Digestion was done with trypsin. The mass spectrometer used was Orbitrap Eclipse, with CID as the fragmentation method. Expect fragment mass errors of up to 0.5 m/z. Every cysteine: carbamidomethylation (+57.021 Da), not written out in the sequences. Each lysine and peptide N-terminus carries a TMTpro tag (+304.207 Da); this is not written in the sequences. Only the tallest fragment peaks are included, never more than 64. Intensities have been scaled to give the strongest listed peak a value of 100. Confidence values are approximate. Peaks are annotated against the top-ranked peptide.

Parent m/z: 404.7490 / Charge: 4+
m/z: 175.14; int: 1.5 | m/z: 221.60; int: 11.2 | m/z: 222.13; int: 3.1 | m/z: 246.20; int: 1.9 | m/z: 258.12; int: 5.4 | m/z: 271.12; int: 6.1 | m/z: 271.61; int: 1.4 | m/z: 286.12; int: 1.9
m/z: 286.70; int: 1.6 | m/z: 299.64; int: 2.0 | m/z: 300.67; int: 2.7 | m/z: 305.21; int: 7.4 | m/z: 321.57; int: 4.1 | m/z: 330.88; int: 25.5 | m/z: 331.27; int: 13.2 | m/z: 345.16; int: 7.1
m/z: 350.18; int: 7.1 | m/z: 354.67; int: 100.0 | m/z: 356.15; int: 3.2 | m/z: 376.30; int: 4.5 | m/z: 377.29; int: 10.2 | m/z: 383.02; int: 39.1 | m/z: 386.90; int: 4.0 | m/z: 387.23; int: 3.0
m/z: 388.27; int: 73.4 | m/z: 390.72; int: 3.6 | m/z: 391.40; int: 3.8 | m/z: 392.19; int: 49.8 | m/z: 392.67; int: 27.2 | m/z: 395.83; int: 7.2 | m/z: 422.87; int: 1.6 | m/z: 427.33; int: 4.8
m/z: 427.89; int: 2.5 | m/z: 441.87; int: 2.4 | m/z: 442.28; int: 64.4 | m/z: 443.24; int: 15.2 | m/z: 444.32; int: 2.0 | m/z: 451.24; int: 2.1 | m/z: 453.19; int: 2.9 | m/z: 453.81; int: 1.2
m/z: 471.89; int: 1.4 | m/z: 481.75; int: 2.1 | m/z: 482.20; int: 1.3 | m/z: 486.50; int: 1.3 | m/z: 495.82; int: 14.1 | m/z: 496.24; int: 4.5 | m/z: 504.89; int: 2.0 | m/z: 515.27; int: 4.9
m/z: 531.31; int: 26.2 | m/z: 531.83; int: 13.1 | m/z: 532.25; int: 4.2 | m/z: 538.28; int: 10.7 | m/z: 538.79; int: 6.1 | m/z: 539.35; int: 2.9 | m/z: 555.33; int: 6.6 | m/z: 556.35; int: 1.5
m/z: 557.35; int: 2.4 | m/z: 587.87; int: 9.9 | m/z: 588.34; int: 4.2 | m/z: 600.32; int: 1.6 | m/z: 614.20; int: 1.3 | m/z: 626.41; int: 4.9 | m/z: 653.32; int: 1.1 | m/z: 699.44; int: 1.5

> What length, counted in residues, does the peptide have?
Residue count: 13.

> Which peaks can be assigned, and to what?
b8(3+) (354.67); y4 (442.28); b9(3+) (392.67); b8(2+) (531.31); b7(3+) (330.88); y4 isotope (443.24); b7(2+) (495.82); y4(2+) (221.60); y11(2+) or y5-17 (538.28); b9(2+) (587.87); y3 (345.16); y5 (555.33); y6 (626.41); b6(2+) (427.33); a1 (376.30); y5 isotope (556.35)

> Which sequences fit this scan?
  VHGLAAHALPVAR [99%]

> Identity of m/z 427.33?
The ion observed at m/z 427.33 is b6(2+). It represents the first 6 residues (VHGLAA), charge 2+.

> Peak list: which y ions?
y3, y4, y5 and y6.

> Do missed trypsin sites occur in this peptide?
None were missed.